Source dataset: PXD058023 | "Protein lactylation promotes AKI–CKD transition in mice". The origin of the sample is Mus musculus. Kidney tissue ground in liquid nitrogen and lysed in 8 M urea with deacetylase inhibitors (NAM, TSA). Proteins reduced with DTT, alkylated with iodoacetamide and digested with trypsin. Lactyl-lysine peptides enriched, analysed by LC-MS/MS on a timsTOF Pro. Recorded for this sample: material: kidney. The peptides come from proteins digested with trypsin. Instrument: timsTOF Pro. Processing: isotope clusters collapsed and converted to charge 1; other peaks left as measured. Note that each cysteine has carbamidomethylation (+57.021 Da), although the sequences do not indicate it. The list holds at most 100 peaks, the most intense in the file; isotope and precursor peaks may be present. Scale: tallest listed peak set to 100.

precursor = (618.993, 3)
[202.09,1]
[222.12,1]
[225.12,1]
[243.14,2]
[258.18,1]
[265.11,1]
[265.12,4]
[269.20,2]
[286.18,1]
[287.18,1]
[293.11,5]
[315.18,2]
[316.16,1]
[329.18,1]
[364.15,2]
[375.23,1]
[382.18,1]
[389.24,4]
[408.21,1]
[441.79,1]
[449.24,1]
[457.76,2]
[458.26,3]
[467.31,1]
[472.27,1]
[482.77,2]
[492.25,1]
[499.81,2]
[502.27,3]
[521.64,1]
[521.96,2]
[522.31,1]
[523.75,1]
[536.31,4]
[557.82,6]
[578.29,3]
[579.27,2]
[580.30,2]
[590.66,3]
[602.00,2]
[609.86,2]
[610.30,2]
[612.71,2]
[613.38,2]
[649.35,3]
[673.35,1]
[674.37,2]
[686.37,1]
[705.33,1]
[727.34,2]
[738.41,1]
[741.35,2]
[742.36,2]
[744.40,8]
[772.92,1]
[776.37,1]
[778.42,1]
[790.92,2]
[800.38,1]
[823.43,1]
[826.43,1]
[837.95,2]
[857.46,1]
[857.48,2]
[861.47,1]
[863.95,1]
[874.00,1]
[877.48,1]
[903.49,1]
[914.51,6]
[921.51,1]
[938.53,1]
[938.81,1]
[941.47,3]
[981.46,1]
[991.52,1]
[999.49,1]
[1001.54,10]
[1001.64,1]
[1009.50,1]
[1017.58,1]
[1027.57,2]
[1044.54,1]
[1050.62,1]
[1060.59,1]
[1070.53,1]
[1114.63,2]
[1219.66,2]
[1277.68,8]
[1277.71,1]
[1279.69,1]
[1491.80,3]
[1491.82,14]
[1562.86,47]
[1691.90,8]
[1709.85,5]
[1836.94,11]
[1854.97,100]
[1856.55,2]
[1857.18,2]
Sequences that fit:
1) YEAK[+86.0368]YLSGIAHFLEK (high)
Intensity explained: 66%; Bond coverage: 11 of 14; Source protein: Mitochondrial-processing peptidase subunit alpha (Pmpca, Q9DC61); Protein positions: 99-113; Taxon: Mus musculus; Precursor neutral mass: 1853.957 Da; Order not shown by the fragments: A10-H11, L13-K15
Ions assigned: a2 at 265.12, b2 at 293.11, internal SGIA at 329.18, b3 at 364.15, y3 at 389.24, y8-NH3²⁺ at 449.24, y8²⁺ at 457.76, y4 at 536.31, y10²⁺ at 557.82, b5 at 741.35, y6 at 744.40, y13-H2O²⁺ at 772.92, y14-NH3²⁺ at 837.95, y7 at 857.48, y8 at 914.51, b7 at 941.47, b8-NH3 at 981.46, y9 at 1001.54, y10 at 1114.63, y11 at 1277.68, y12 at 1491.82, y13 at 1562.86, y14 at 1691.90, precursor at 1854.97